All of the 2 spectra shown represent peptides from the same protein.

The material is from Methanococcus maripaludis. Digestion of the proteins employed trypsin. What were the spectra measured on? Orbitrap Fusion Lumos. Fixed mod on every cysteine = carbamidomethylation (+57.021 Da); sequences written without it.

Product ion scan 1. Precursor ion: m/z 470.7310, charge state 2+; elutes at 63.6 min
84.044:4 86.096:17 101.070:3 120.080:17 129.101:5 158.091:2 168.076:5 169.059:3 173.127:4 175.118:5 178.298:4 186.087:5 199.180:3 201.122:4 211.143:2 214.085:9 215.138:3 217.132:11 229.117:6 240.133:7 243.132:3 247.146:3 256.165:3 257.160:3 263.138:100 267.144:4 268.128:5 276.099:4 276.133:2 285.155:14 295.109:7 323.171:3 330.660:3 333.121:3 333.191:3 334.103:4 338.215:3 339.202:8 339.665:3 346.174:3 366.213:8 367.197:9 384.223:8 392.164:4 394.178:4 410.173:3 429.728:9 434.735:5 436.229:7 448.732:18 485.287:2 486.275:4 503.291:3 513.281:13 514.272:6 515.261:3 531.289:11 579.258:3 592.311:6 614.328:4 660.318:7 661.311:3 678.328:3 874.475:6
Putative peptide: QGVVFM[Oxidation]PF, probability 99%
Ion assignments: 84.044 = imm. Q-NH3; 101.070 = a1; 120.080 = imm. F; 158.091 = a2; 168.076 = b2-H2O; 169.059 = b2-NH3; 186.087 = b2; 256.165 = internal-GVV; 257.160 = a3; 263.138 = y2; 267.144 = b3-H2O; 268.128 = b3-NH3; 285.155 = b3; 295.109 = internal-FM[Oxidation]; 346.174 = y3-CH4SO; 366.213 = b4-H2O; 367.197 = b4-NH3; 384.223 = b4; 392.164 = y3-H2O; 394.178 = internal-VFM[Oxidation]; 410.173 = y3; 513.281 = b5-H2O; 531.289 = b5; 592.311 = y5-CH4SO; 614.328 = b6-CH4SO; 660.318 = b6-H2O; 678.328 = b6

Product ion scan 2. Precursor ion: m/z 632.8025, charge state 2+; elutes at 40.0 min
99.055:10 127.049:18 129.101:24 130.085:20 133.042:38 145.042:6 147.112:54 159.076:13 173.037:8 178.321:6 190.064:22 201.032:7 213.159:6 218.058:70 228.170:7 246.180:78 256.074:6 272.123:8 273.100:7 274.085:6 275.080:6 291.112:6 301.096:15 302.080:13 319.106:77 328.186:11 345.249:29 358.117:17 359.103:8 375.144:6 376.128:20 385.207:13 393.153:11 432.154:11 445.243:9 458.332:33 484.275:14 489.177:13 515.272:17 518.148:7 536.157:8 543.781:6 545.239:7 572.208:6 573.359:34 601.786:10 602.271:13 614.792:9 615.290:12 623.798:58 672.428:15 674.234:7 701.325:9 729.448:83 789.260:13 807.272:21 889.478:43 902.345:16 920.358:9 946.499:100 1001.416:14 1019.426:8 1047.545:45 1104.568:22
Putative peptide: CGTGCGVDLVVK, probability 99%
Ion assignments: 129.101 = y1-H2O; 130.085 = y1-NH3; 133.042 = a1; 147.112 = y1; 159.076 = internal-GT; 190.064 = a2; 213.159 = internal-LV; 218.058 = b2; 228.170 = y2-H2O; 246.180 = y2; 272.123 = internal-GVD; 275.080 = internal-GCG; 291.112 = a3; 301.096 = b3-H2O; 319.106 = b3; 328.186 = internal-VDL; 345.249 = y3; 358.117 = b4-H2O; 376.128 = b4; 385.207 = internal-GVDL; 432.154 = internal-CGVD; 445.243 = y8++; 458.332 = y4; 515.272 = y10-H2O++; 518.148 = b5-H2O; 536.157 = b5; 543.781 = y11-H2O++; 573.359 = y5; 623.798 = parent-H2O++; 672.428 = y6; 674.234 = b7-H2O; 729.448 = y7; 789.260 = b8-H2O; 807.272 = b8; 889.478 = y8; 902.345 = b9-H2O; 920.358 = b9; 946.499 = y9; 1001.416 = b10-H2O; 1019.426 = b10; 1047.545 = y10; 1104.568 = y11

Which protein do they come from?
F420-dependent formate dehydrogenase 1 subunit alpha (fdhA1, Q6LXQ1).

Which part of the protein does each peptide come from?
CGTGCGVDLVVK (13-24), QGVVFMPF (633-640).

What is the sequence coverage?
A total of 20 of 674 residues (3%).